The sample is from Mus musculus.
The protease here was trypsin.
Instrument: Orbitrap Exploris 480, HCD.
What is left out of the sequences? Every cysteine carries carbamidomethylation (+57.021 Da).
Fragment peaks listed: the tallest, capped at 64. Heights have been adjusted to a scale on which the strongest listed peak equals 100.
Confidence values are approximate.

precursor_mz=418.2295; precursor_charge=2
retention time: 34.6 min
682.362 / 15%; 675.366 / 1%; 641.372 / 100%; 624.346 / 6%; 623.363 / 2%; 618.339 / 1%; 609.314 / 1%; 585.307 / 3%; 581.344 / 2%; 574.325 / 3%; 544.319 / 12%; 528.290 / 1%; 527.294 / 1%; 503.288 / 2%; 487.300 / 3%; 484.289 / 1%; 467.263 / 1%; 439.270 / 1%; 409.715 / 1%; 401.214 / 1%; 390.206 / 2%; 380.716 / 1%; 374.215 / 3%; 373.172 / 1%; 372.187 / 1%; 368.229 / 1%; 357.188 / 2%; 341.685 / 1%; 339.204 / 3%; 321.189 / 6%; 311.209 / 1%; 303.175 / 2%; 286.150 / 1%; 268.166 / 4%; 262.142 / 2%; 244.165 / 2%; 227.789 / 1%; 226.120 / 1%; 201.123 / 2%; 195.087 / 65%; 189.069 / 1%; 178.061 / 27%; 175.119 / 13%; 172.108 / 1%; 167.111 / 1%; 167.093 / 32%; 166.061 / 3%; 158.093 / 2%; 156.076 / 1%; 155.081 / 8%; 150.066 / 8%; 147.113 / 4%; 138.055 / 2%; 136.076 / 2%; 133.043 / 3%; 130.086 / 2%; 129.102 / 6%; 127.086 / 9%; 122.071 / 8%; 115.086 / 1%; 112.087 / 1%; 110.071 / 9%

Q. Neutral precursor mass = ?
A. 834.444 Da, obtained as 2 × (m/z − 1.00728).

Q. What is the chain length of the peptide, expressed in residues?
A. It contains 9 residues.

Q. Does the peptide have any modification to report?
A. No, none to report.

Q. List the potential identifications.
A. GHPGLAGAR - very high

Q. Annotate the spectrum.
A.
y7 641.372
b2 195.087
a2 167.093
y1 175.119
y6 544.319
Imm-H 110.071
int(PG-CO) 127.086
int(PG) 155.081
y7-NH3 624.346
y7(2+) 321.189
int(PGL) 268.166
y4 374.215
int(PGLA) 339.204
y5 487.300
y4-NH3 357.188
y3 303.175
y1-NH3 158.093
y3-NH3 286.150
precursor-NH3(2+) 409.715
y6-NH3 527.294
Imm-R-NH3 112.087
int(PGLAGA) 467.263

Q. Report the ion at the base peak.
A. That's y7 at m/z 641.372, in other words the last 7 residues (PGLAGAR), charge 1+.

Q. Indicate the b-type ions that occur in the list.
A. b2.